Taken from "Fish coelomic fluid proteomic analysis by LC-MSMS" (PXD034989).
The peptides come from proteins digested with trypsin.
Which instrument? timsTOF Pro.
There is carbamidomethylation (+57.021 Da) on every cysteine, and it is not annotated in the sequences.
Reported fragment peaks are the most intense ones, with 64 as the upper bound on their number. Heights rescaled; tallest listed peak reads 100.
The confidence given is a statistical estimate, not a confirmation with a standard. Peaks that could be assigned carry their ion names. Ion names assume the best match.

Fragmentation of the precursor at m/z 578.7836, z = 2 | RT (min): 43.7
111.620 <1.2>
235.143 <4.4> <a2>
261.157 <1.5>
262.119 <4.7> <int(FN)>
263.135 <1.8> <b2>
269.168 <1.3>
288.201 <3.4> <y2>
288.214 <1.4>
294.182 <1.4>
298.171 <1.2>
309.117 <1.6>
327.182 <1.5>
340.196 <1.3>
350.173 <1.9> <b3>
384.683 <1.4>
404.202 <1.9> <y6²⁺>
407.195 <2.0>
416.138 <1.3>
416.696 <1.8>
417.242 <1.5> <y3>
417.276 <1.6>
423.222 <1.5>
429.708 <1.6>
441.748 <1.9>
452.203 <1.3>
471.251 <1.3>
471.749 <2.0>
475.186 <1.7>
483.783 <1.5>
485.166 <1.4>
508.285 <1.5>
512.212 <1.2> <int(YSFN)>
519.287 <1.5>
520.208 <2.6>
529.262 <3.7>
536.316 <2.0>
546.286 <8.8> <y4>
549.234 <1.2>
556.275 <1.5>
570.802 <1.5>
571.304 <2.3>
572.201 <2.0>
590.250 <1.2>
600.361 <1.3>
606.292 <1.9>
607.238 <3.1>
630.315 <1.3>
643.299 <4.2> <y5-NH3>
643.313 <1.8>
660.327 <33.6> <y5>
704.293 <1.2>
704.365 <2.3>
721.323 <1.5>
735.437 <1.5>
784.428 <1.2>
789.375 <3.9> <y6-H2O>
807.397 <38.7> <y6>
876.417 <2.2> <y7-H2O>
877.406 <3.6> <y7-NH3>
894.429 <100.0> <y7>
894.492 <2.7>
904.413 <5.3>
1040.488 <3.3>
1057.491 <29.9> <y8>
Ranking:
* VYSFNEELR: 99%
PTMs: none
Calculated mass: 1155.5560 Da
Error: -2.9 ppm
Matched intensity: 75%